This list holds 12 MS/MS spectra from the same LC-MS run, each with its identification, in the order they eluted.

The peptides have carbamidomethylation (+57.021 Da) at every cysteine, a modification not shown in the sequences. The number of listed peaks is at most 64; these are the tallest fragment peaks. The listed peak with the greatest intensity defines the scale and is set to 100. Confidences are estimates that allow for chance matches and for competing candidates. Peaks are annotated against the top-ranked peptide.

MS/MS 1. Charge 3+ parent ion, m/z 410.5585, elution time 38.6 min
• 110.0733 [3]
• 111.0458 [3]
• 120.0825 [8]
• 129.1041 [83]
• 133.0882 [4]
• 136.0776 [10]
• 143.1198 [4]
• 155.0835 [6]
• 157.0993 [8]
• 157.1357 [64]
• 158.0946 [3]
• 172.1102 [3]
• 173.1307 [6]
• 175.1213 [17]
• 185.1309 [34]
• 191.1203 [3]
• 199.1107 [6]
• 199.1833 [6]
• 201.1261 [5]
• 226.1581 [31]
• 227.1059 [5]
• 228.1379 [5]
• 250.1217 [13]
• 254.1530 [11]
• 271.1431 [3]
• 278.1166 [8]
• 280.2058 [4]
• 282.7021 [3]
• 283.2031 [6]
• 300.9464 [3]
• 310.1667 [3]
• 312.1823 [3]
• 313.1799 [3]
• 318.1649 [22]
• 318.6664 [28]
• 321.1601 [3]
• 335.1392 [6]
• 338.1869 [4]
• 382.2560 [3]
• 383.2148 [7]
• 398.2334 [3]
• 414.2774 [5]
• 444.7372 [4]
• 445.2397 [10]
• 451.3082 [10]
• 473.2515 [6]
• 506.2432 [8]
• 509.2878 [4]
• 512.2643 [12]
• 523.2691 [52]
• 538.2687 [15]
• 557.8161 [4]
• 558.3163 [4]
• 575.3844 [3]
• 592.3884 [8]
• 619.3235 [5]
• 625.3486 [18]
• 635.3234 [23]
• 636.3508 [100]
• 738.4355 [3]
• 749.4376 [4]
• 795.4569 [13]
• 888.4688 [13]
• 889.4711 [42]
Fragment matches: 129.1041 is a2 | 625.3486 is y5 | 175.1213 is y1 | 795.4569 is y7 | 512.2643 is y4 | 136.0776 is imm Y | 157.0993 is b2 | 335.1392 is int NYG | 110.0733 is imm H | 398.2334 is y7²⁺ | 313.1799 is y5²⁺ | 312.1823 is y2 | 158.0946 is y1-NH3 | 738.4355 is y6 | 271.1431 is b3
Matches:
1) GVNYGIIEAHR at M+1: high

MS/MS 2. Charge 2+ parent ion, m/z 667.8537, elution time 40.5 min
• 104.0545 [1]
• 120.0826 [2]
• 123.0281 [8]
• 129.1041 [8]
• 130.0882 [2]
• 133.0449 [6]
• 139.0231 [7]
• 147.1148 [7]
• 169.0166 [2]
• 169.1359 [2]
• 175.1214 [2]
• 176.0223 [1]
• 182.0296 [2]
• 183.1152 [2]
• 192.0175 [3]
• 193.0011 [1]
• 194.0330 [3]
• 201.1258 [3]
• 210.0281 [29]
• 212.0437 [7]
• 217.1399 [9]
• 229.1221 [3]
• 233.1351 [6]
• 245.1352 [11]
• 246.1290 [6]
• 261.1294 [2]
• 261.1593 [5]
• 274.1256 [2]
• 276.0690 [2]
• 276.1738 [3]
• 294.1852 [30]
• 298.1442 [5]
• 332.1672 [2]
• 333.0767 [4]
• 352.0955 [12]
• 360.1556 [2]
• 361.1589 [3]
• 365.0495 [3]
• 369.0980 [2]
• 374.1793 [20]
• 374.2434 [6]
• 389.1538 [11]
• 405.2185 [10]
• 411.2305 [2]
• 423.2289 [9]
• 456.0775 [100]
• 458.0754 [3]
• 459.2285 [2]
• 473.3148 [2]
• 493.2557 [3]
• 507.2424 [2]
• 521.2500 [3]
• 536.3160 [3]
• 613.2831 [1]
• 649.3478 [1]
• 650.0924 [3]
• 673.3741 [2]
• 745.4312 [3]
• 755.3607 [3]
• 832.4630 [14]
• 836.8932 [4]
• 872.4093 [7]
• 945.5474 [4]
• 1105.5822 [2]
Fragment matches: 832.4630 is y8 | 389.1538 is b3 | 129.1041 is y1-H2O | 147.1148 is y1 | 133.0449 is imm C(cam) | 374.2434 is y3 | 261.1593 is y2 | 945.5474 is y9 | 229.1221 is b2 | 745.4312 is y7 | 201.1258 is a2 | 361.1589 is a3 | 130.0882 is y1-NH3 | 473.3148 is y4 | 1105.5822 is y10
Matches:
1) LDCISSNAVLNK at M+1: fairly high

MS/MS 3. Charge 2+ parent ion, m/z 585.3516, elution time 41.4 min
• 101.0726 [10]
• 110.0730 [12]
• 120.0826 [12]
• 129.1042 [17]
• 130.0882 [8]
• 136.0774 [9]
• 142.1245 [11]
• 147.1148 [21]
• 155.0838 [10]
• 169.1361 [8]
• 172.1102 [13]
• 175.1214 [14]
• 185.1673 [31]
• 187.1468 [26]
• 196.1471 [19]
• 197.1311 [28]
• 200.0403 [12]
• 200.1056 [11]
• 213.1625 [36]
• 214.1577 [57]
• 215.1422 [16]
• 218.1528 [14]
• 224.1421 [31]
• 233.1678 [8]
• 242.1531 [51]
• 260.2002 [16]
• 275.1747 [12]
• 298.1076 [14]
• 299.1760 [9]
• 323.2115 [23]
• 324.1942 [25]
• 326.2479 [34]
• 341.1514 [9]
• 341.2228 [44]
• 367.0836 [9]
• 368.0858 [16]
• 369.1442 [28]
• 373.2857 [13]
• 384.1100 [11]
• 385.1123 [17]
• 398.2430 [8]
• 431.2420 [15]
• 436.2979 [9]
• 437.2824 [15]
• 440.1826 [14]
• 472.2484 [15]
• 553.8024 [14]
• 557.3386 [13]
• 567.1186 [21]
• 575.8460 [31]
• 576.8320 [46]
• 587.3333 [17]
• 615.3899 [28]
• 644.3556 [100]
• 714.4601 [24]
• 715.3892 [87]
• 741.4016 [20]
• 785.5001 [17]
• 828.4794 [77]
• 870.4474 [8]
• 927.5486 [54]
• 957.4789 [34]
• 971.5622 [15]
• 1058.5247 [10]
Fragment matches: 644.3556 is y7 | 715.3892 is y8 | 828.4794 is y9 | 214.1577 is a2 | 927.5486 is y10 | 242.1531 is b2 | 341.2228 is b3 | 213.1625 is int LV | 326.2479 is int LVL | 185.1673 is int LV-CO | 575.8460 is precursor-H2O²⁺ | 224.1421 is b2-H2O | 324.1942 is b3-NH3 | 323.2115 is b3-H2O | 587.3333 is y6 | 431.2420 is y4 | 437.2824 is b4-NH3 | 175.1214 is y1 | 101.0726 is a1 | 299.1760 is int LAGG | 436.2979 is b4-H2O
Matches:
1) QLVLAGGVAANR at M+1: high

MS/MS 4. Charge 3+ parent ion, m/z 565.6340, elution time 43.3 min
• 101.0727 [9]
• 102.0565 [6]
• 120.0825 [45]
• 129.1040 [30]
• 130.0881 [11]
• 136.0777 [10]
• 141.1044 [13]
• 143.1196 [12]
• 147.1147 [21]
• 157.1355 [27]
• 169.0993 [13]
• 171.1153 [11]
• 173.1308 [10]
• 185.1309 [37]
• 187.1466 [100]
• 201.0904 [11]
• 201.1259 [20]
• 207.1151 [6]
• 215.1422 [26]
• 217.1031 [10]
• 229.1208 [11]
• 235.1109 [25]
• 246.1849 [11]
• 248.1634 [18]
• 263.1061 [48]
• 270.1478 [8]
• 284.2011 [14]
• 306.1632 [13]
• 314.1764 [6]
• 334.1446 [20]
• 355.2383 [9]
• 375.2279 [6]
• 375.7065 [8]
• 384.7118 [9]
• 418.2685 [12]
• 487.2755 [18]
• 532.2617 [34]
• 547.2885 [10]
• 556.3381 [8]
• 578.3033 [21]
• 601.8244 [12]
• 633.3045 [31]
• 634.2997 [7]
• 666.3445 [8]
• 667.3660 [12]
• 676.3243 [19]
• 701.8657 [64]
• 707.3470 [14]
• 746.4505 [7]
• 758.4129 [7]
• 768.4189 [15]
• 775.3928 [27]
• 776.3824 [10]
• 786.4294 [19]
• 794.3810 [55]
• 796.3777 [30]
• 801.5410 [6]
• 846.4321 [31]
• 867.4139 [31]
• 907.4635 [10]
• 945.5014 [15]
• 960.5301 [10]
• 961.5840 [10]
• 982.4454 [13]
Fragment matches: 794.3810 is y7 | 129.1040 is y1-H2O | 147.1147 is y1 | 578.3033 is y5 | 201.1259 is y4-NH3²⁺ | 786.4294 is b7 | 487.2755 is b4 | 248.1634 is y2 | 768.4189 is b7-H2O | 707.3470 is y6 | 418.2685 is y4 | 667.3660 is b6-H2O | 130.0881 is y1-NH3 | 907.4635 is y8 | 384.7118 is b7-H2O²⁺ | 102.0565 is imm E
Matches:
1) KLNMPTTLSECGITK at M+2: high

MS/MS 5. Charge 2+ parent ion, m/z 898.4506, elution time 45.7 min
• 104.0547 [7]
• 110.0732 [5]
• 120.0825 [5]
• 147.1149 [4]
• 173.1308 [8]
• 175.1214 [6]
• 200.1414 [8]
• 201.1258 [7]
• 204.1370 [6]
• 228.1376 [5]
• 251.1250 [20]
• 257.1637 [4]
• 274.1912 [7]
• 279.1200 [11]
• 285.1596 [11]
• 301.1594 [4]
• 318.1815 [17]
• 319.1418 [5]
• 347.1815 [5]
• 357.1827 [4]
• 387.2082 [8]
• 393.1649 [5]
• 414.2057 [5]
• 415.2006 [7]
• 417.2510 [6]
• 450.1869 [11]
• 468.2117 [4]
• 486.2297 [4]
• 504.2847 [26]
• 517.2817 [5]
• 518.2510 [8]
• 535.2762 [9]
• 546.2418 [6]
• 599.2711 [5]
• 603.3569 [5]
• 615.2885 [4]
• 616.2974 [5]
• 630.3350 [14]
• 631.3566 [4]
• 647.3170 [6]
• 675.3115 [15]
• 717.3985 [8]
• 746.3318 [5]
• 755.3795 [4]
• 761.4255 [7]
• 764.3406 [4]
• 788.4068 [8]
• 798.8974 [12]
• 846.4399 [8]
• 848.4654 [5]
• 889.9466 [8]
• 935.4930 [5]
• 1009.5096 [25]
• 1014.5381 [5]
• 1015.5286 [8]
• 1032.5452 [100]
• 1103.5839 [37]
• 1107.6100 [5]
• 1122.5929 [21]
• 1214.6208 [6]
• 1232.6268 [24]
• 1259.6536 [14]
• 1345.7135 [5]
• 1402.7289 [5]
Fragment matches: 1032.5452 is y11 | 1103.5839 is y12 | 504.2847 is y5 | 1232.6268 is y13 | 251.1250 is a2 | 318.1815 is y3 | 285.1596 is int NGL | 279.1200 is b2 | 450.1869 is b4 | 1015.5286 is y11-NH3 | 173.1308 is int TV-CO | 761.4255 is y8 | 201.1258 is int TV | 104.0547 is imm M | 417.2510 is y4 | 204.1370 is y2 | 1214.6208 is y13-H2O | 546.2418 is b5-NH3 | 1014.5381 is y11-H2O | 848.4654 is y9 | 393.1649 is b3 | 746.3318 is b7-NH3 | 414.2057 is int NGLE | 319.1418 is int FNG | 1345.7135 is y14 | 1402.7289 is y15 | 120.0825 is imm F | 603.3569 is y6 | 935.4930 is y10 | 147.1149 is y1
Matches:
1) MFNGLEAPSSGTVSVNGK at M+1: high

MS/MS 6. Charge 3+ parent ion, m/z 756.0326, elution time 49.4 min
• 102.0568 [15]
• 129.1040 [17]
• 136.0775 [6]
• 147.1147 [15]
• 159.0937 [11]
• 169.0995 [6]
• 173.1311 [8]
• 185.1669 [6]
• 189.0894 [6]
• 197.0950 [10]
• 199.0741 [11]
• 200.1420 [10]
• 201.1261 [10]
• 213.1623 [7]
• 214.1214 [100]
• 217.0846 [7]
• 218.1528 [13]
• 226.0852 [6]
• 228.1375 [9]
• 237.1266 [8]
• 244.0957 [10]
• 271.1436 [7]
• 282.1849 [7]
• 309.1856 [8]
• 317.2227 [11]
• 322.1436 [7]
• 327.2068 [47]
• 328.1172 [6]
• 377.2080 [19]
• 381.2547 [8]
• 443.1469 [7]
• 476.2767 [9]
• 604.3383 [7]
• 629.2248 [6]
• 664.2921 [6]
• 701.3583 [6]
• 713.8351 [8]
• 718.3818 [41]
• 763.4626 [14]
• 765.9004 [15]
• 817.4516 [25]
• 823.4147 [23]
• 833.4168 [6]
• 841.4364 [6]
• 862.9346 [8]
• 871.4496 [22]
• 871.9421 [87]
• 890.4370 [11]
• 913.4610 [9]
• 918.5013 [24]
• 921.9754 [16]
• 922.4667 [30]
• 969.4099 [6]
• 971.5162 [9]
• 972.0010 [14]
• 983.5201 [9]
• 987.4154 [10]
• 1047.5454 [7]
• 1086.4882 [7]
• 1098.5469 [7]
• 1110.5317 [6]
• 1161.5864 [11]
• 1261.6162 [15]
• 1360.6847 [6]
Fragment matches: 718.3818 is y6 | 817.4516 is y7 | 918.5013 is y8 | 377.2080 is y3 | 129.1040 is y1-H2O | 102.0568 is a1 | 147.1147 is y1 | 159.0937 is imm W | 1161.5864 is y10 | 199.0741 is b2-H2O | 987.4154 is b8-H2O | 476.2767 is y4 | 1047.5454 is y9 | 217.0846 is b2 | 604.3383 is y5 | 1086.4882 is b9-H2O | 443.1469 is b4-H2O | 629.2248 is b5-H2O | 189.0894 is a2 | 328.1172 is b3-H2O | 701.3583 is y6-NH3
Matches:
1) ESEDWKETVNETVNQVTEK at M+1: high

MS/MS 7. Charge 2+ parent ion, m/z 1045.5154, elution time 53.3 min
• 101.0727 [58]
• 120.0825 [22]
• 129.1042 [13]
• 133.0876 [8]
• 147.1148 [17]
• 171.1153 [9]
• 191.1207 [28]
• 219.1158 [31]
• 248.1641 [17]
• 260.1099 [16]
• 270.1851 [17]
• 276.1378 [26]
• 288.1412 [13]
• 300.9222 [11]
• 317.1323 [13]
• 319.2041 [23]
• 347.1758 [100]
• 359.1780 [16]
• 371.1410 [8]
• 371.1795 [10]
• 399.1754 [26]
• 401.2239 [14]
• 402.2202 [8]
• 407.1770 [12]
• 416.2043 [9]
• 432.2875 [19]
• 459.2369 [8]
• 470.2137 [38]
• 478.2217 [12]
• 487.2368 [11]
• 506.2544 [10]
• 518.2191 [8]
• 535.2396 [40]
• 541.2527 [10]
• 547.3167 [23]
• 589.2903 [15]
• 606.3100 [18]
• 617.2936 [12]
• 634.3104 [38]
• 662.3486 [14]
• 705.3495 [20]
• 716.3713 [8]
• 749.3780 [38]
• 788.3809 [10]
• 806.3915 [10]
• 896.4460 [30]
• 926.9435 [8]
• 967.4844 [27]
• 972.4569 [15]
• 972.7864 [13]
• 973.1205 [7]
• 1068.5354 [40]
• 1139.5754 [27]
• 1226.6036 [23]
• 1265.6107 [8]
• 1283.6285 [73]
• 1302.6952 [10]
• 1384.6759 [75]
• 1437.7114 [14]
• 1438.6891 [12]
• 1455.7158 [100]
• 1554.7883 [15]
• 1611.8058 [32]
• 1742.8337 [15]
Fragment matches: 1455.7158 is y15 | 347.1758 is b3 | 1384.6759 is y14 | 1283.6285 is y13 | 101.0727 is imm Q | 535.2396 is b5 | 1068.5354 is y10 | 749.3780 is y7 | 634.3104 is b6 | 1611.8058 is y17 | 219.1158 is b2 | 896.4460 is y8 | 191.1207 is a2 | 967.4844 is y9 | 1139.5754 is y11 | 276.1378 is int FQ | 1226.6036 is y12 | 547.3167 is y5 | 319.2041 is y3 | 120.0825 is imm F | 705.3495 is b7 | 432.2875 is y4 | 147.1148 is y1 | 248.1641 is y2 | 260.1099 is int QM | 359.1780 is int MGVA | 1554.7883 is y16 | 1437.7114 is y15-H2O | 662.3486 is y6 | 288.1412 is int MGV | 129.1042 is y1-H2O | 317.1323 is int QMG | 478.2217 is b4 | 1438.6891 is y15-NH3 | 407.1770 is int FQM | 788.3809 is b8-H2O | 806.3915 is b8 | 416.2043 is int QMGV | 171.1153 is int VA | 518.2191 is b5-NH3 | 1265.6107 is y13-H2O
Matches:
1) AFQMGVATGSATAFSDDLATK at M+1: high

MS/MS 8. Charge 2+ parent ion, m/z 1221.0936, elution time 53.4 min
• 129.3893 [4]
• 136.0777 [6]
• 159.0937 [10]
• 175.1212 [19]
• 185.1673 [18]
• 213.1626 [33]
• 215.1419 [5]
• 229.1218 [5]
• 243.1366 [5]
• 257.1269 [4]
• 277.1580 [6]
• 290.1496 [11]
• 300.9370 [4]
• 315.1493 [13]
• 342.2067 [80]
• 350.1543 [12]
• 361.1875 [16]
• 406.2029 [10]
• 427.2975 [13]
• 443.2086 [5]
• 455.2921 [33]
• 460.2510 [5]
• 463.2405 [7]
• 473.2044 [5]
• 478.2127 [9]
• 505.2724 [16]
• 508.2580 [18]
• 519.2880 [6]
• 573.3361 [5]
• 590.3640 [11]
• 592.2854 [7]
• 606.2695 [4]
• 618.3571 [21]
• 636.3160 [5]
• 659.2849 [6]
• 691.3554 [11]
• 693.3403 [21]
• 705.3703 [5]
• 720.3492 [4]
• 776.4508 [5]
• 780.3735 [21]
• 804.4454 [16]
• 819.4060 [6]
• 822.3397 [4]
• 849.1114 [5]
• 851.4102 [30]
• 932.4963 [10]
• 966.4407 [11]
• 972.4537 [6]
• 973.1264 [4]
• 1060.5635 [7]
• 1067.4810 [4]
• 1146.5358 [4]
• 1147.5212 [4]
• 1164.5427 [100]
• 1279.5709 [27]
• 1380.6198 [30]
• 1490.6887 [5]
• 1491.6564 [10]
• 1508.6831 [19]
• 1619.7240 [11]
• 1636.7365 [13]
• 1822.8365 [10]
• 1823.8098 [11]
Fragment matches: 1164.5427 is y11 | 342.2067 is b3 | 455.2921 is b4 | 213.1626 is b2 | 1380.6198 is y13 | 851.4102 is y8 | 1279.5709 is y12 | 618.3571 is b5 | 693.3403 is y6 | 780.3735 is y7 | 175.1212 is y1 | 1508.6831 is y14 | 185.1673 is a2 | 508.2580 is y4 | 804.4454 is b6 | 505.2724 is int VEIY | 361.1875 is y3 | 1636.7365 is y15 | 315.1493 is int WQ | 427.2975 is a4 | 350.1543 is int YW | 590.3640 is a5 | 290.1496 is y2 | 1619.7240 is y15-NH3 | 966.4407 is y9 | 1491.6564 is y14-NH3 | 406.2029 is int EIY | 1822.8365 is y16 | 932.4963 is b7 | 159.0937 is imm W | 478.2127 is int YWQ | 1060.5635 is b8 | 463.2405 is int IYW | 592.2854 is int EIYW | 136.0777 is imm Y | 277.1580 is int IY | 443.2086 is int WQQ | 243.1366 is int EI | 215.1419 is int EI-CO | 229.1218 is int VE | 473.2044 is int QQTD | 636.3160 is y5 | 1146.5358 is y11-H2O | 1147.5212 is y11-NH3 | 1067.4810 is y10 | 257.1269 is int QQ
Matches:
1) LVEIYWQQTDPTDASGQFADR at M+1: high

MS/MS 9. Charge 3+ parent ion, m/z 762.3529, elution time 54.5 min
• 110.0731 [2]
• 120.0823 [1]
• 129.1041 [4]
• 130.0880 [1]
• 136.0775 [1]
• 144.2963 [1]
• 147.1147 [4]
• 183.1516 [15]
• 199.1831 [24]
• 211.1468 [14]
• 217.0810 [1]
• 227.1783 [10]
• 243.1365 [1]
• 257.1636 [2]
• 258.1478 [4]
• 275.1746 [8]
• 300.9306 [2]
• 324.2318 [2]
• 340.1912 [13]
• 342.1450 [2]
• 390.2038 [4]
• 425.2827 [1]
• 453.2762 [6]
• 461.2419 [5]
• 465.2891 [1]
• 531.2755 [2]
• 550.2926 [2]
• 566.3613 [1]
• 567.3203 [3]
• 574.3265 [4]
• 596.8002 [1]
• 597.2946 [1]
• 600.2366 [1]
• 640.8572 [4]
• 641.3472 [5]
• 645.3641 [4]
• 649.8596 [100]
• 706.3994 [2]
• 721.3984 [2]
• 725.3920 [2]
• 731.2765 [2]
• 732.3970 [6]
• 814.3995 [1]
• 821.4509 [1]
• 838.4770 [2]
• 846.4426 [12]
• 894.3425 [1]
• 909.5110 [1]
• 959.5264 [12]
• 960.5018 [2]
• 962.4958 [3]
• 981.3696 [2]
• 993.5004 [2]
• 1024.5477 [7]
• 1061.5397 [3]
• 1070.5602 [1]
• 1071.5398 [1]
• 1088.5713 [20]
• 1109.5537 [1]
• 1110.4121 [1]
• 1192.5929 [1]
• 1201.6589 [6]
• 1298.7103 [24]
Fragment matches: 199.1831 is a2 | 227.1783 is b2 | 1061.5397 is b9 | 981.3696 is y8 | 110.0731 is imm H | 721.3984 is b6 | 531.2755 is b9²⁺ | 342.1450 is y3 | 731.2765 is y6 | 136.0775 is imm Y | 600.2366 is y5 | 1110.4121 is y9 | 894.3425 is y7
Matches:
1) IIEHIDPQDLESYMEEHGE at M+1: fairly high

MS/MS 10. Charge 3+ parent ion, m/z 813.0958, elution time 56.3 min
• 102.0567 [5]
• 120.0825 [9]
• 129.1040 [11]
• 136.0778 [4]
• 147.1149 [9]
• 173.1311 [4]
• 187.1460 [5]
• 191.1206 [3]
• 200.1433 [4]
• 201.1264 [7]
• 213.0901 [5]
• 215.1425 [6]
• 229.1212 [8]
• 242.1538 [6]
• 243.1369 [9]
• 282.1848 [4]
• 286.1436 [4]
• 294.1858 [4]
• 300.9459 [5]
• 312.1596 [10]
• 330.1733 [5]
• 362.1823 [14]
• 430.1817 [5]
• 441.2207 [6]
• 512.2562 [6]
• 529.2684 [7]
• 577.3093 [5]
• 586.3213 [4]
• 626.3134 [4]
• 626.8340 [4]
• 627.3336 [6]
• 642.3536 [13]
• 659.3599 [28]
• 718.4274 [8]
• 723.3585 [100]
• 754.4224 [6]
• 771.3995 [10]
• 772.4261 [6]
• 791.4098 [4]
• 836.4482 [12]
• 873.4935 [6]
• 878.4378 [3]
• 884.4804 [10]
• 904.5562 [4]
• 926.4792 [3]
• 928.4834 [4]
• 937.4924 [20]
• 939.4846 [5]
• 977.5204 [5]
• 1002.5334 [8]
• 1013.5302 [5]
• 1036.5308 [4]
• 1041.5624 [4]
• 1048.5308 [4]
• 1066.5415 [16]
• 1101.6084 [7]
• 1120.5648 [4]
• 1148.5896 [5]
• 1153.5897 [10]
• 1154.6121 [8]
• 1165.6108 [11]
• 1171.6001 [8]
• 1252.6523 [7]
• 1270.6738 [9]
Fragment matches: 723.3585 is y6 | 659.3599 is y6-CH4SO | 937.4924 is y8 | 1066.5415 is y9 | 362.1823 is y6²⁺ | 642.3536 is b6 | 836.4482 is y7 | 1165.6108 is y10 | 129.1040 is y1-H2O | 771.3995 is b7 | 884.4804 is b8 | 312.1596 is int VET-H2O | 1153.5897 is b11-H2O | 147.1149 is y1 | 243.1369 is int IE | 1270.6738 is b12 | 120.0825 is imm F | 229.1212 is int VE | 1171.6001 is b11 | 1002.5334 is y9-CH4SO | 529.2684 is b5 | 1101.6084 is y10-CH4SO | 201.1264 is int TV | 1252.6523 is b12-H2O | 512.2562 is y4 | 627.3336 is b12-NH3²⁺ | 873.4935 is y8-CH4SO | 441.2207 is y3 | 215.1425 is int TL | 187.1460 is int TL-CO | 1148.5896 is y10-NH3 | 1013.5302 is b9 | 102.0567 is imm E | 430.1817 is int PNAM[Oxidation] | 330.1733 is int VET | 791.4098 is b15-H2O²⁺ | 626.3134 is y5 | 1048.5308 is y9-H2O | 626.8340 is b12-H2O²⁺ | 294.1858 is y2 | 200.1433 is b2 | 173.1311 is int TV-CO
Matches:
1) AKDDVIEIEGTVVETLPNAM[Oxidation]FK at M+2: high

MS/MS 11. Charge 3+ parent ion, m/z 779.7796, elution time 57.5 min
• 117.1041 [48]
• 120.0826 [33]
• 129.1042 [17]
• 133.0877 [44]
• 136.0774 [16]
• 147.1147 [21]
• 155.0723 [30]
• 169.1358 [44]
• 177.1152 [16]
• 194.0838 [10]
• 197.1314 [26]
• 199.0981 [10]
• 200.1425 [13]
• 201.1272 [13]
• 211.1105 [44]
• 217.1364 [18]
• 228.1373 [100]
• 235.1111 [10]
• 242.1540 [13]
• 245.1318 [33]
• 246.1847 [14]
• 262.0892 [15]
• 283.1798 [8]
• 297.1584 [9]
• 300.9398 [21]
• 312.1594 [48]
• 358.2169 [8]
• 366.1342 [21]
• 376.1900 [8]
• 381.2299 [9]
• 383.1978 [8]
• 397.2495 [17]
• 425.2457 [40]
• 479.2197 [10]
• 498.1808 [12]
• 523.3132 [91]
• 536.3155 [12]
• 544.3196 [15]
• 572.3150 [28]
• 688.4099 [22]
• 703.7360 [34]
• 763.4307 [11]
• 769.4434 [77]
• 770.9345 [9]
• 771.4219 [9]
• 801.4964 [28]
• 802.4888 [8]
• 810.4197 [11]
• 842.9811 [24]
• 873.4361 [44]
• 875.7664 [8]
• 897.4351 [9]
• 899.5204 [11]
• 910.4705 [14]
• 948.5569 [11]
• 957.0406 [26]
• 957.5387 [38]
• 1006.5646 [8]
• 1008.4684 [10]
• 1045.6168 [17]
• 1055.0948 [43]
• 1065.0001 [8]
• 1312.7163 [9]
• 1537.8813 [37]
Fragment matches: 228.1373 is b2 | 769.4434 is y14²⁺ | 312.1594 is int PVD | 211.1105 is b2-NH3 | 1055.0948 is y19²⁺ | 425.2457 is int PVDL | 957.5387 is y17²⁺+i | 1537.8813 is y14 | 703.7360 is y19³⁺ | 120.0826 is imm F | 572.3150 is int PVDLF | 957.0406 is y17²⁺ | 842.9811 is y15²⁺ | 147.1147 is y1 | 129.1042 is y1-H2O | 246.1847 is y2 | 200.1425 is a2 | 899.5204 is y16²⁺ | 1006.5646 is y18²⁺ | 376.1900 is int DLF | 358.2169 is int LFP
Matches:
1) VQPVDLFPQTSHVESVTLLVK at M+1: fairly high

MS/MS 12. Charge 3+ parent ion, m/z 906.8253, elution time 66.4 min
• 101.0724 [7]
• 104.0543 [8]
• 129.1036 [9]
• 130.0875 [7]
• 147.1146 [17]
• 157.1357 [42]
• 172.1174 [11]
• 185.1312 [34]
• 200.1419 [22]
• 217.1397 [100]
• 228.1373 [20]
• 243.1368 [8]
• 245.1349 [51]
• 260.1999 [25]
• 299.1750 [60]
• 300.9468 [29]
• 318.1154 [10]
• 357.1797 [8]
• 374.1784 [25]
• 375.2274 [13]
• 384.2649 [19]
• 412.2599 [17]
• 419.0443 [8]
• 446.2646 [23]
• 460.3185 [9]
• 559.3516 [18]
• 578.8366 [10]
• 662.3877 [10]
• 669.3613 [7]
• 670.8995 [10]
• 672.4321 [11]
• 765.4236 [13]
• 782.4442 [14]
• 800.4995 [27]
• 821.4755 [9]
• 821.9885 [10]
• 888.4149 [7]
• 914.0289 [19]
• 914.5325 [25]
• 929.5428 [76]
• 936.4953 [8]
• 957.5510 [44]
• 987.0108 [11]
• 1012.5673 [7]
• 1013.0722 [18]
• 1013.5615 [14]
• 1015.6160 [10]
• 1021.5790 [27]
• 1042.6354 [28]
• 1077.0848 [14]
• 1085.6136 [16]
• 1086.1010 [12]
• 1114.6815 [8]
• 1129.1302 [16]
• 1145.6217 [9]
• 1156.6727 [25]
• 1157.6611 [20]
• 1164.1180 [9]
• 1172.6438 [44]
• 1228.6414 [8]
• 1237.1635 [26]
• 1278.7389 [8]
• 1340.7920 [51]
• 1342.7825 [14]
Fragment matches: 217.1397 is a2 | 299.1750 is int QVA | 245.1349 is b2 | 1172.6438 is y22²⁺ | 957.5510 is y18²⁺ | 1021.5790 is y19²⁺ | 1237.1635 is y23²⁺ | 260.1999 is y2 | 374.1784 is b3 | 914.5325 is y17²⁺+i | 914.0289 is y17²⁺ | 1013.0722 is y19-NH3²⁺ | 147.1146 is y1 | 1129.1302 is y21²⁺ | 1085.6136 is y20²⁺ | 1077.0848 is y20-NH3²⁺ | 1015.6160 is y9 | 460.3185 is y4 | 1164.1180 is y22-NH3²⁺ | 129.1036 is y1-H2O | 1114.6815 is y10 | 1228.6414 is y23-NH3²⁺ | 104.0543 is imm M | 101.0724 is imm Q | 1012.5673 is y19-H2O²⁺ | 130.0875 is y1-NH3
Matches:
1) MLESSQQSGQSLAQQVANKIESLIK at M+1: high

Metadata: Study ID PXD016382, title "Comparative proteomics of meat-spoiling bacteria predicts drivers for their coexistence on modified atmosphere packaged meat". Experimental condition: material: bacterial cells; medium: meat simulation medium; time: exponential growth phase. Digestion enzyme: trypsin. Precursors were fragmented using HCD; instrument: Q Exactive HF-X.